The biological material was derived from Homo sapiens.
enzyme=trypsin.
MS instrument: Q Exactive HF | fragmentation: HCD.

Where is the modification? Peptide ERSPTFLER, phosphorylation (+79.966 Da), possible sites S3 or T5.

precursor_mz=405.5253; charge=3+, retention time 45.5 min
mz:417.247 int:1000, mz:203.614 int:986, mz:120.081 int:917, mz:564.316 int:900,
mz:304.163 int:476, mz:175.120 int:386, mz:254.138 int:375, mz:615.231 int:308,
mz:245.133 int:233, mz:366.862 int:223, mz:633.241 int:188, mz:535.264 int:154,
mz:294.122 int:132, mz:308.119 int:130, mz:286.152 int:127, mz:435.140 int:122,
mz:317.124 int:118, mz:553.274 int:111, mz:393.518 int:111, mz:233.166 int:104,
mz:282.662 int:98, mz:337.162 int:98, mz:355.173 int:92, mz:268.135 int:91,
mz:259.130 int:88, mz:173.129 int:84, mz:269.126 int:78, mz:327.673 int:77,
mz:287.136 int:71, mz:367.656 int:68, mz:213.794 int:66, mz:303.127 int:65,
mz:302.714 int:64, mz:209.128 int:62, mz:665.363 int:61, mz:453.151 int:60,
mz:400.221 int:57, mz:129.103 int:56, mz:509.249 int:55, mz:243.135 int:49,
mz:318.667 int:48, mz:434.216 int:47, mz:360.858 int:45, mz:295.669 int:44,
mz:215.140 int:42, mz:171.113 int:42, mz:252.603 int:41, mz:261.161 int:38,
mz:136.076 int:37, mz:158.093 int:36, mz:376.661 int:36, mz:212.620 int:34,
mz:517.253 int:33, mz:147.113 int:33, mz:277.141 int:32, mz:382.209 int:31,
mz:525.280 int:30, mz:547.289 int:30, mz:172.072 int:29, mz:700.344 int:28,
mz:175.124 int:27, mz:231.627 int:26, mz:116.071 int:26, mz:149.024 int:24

A modification at S3 accounts for b3+ at 453.151 and y5+ at 665.363, whereas one at T5 does not. With the modification at S3, the peptide reads ERS[+79.9663]PTFLER.

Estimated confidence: 0.99
Marked peaks: 120.08: immonium F | 158.09: y1-NH3+ | 175.12: y1+ | 209.13: y3++ | 215.14: internal LE-CO | 233.17: internal FL-CO | 243.14: internal LE | 261.16: internal FL | 269.13: b2-NH3+ | 277.14: b5-H3PO4++ | 282.66: y4++ | 286.15: b2+ | 287.14: y2-NH3+ | 304.16: y2+ | 317.12: b5-H2O++ | 355.17: b3-H3PO4+ | 400.22: y3-NH3+ | 417.25: y3+ | 435.14: b3-H2O+ | 453.15: b3+ | 547.29: y4-NH3+ | 553.27: b5-H3PO4+ | 564.32: y4+ | 633.24: b5-H2O+ | 665.36: y5+ | 700.34: b6-H3PO4+